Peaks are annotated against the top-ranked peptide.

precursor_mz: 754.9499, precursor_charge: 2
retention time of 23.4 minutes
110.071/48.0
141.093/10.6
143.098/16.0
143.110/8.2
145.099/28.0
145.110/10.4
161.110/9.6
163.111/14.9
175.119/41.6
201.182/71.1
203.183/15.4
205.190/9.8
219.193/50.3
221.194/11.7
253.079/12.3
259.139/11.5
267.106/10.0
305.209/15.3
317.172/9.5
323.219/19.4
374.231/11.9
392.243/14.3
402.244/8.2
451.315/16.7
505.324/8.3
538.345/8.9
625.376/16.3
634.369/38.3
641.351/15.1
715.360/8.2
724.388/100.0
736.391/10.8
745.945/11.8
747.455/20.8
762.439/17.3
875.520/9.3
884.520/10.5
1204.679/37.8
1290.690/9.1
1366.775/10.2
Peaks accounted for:
110.071 → imm. H
305.209 → intact tag
392.243 → b1
451.315 → y1
505.324 → b2
538.345 → y2
625.376 → y3
634.369 → b3
745.945 → parent-18^2
747.455 → b4
762.439 → y4
875.520 → y5
884.520 → b5
Top hit: [+304.2054]-SLEIHSSK[+304.2054]
Estimated confidence: 0.99
Modifications: an iTRAQ 8-plex tag on the N-terminus and an iTRAQ 8-plex tag on K8
Molecular formula: C52[13C]14H113N17[15N]2O20
Monoisotopic mass: 1507.8820 Da
Precursor error: +2.2 ppm
Bond coverage: 7 of 7
Observed mass: 1507.885 Da
Termini: one end was not made by the enzyme
Residues whose order the peaks leave open: none

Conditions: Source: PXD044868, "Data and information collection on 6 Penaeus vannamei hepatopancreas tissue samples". Source organism: Penaeus vannamei. Sample conditions: material: hepatopancreas; treatment: white spot syndrome virus infection; time: 12 h post infection. The proteins underwent trypsin digestion. Acquisition instrument: Q Exactive HF.